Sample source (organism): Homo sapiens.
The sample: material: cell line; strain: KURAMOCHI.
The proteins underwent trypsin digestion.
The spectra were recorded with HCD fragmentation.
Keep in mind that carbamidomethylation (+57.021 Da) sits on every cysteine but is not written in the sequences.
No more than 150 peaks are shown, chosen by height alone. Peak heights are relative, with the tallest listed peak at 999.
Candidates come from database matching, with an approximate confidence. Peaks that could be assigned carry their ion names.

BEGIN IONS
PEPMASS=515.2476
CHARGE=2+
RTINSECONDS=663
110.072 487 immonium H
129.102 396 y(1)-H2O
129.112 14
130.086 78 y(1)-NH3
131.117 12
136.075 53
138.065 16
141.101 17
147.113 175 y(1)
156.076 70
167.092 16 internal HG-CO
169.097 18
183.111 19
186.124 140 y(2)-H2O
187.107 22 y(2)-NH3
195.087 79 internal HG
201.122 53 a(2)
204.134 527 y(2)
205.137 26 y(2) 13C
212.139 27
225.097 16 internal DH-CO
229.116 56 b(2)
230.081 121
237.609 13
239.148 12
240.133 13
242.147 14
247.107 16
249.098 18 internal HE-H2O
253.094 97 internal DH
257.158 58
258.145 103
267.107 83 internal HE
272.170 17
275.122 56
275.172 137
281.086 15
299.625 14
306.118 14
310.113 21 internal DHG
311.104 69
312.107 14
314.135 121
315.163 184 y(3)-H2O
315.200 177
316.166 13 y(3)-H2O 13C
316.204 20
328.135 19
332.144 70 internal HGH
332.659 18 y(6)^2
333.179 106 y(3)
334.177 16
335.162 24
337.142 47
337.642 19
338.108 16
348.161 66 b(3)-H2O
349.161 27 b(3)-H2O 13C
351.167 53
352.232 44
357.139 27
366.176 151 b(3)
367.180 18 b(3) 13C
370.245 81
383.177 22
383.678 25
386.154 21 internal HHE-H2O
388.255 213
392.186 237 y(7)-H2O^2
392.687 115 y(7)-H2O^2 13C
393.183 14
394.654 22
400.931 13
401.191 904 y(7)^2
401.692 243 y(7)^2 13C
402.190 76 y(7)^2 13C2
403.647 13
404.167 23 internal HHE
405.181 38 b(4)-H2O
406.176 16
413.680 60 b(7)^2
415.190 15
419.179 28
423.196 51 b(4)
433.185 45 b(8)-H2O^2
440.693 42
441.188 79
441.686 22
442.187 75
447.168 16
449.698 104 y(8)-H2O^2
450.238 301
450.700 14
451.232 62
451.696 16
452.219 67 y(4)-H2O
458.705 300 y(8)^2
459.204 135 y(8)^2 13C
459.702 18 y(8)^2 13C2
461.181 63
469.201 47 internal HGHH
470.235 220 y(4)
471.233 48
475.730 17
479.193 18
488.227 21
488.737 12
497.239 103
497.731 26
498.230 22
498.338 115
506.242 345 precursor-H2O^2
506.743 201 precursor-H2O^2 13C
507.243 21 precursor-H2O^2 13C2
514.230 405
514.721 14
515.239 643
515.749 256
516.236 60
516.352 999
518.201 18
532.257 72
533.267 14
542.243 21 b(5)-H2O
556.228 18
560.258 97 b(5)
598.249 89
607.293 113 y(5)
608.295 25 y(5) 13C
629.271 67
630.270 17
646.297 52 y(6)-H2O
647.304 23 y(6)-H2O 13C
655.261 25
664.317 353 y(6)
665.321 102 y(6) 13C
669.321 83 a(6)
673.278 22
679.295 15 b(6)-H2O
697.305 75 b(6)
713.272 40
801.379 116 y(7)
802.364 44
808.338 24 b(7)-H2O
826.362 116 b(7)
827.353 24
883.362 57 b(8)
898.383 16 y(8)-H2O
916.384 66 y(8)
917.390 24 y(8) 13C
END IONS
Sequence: IDHGHHEGK - 0.99
Calculated mass: 1028.4788 Da
Explained intensity: 56%
Cleavages seen: 8 of 8
From protein: Alkaline phosphatase, tissue-nonspecific isozyme (ALPL, P05186)
Species: Homo sapiens
Measured neutral mass: 1028.481 Da
Order not fixed by the main ion series: none